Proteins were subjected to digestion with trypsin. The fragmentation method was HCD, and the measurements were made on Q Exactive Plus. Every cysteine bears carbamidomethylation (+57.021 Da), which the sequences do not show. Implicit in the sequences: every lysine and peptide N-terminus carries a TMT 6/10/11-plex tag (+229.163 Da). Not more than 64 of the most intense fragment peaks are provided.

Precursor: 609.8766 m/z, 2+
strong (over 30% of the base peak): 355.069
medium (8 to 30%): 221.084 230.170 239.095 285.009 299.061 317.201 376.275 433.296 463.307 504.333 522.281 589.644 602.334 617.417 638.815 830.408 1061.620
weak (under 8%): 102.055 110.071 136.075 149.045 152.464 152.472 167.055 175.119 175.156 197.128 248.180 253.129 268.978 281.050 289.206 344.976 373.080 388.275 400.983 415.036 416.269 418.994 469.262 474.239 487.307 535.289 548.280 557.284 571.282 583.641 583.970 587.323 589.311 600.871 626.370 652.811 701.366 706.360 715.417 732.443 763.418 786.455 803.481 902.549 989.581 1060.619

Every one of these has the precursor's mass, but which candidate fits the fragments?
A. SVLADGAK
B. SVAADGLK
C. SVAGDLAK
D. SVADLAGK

The answer is D.

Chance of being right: 0.99
Assigned peaks:
whole tag: 230.170
b4: 602.334
y4: 617.417
y1: 376.275
b1: 317.201
y2: 433.296
y3: 504.333
b2: 416.269
precursor-18^2+: 600.871
y6: 803.481
b3: 487.307
b5: 715.417
b6: 786.455
y5: 732.443
y7: 902.549
a2: 388.275
a1: 289.206